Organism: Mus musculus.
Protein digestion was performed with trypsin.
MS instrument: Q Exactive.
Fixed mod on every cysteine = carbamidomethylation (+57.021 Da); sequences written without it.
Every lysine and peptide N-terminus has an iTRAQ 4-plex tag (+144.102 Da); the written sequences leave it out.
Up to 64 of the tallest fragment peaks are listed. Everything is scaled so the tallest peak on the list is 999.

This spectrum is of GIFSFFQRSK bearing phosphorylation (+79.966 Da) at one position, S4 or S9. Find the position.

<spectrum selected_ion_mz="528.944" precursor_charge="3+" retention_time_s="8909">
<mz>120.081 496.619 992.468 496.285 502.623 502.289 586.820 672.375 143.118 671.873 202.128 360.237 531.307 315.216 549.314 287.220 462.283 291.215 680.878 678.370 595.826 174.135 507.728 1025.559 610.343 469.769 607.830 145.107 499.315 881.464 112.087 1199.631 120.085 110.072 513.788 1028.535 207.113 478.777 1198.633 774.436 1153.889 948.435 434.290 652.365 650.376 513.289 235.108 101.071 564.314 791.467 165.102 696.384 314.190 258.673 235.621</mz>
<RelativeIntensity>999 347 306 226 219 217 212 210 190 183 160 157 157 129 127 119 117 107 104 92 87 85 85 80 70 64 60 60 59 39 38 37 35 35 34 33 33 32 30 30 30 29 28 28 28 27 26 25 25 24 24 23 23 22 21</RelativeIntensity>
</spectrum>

On the basis of b4 at 549.314, b8 2+ at 564.314 and b5 at 696.384, the site that fits is S9, not S4. It sits on S9: GIFSFFQRS(ph)K.

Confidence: confident, 99%
Peak annotations: 120.081 [imm. F], 496.619 [precursor-H3PO4 3+ isotope], 496.285 [precursor-H3PO4 3+], 586.820 [y8-H3PO4 2+], 202.128 [b1], 360.237 [y2-H3PO4], 531.307 [b4-H2O], 315.216 [b2], 549.314 [b4], 287.220 [a2], 462.283 [b3], 291.215 [y1], 678.370 [b5-H2O], 174.135 [a1], 1025.559 [y7-H3PO4], 469.769 [y6-H3PO4 2+], 112.087 [imm. R-NH3], 513.788 [y7-H3PO4 2+ isotope], 207.113 [int FS-CO], 434.290 [a3], 513.289 [y7-H3PO4 2+], 235.108 [int FS], 101.071 [imm. Q], 564.314 [b8 2+], 791.467 [y5-H3PO4], 696.384 [b5], 258.673 [y3-H3PO4 2+]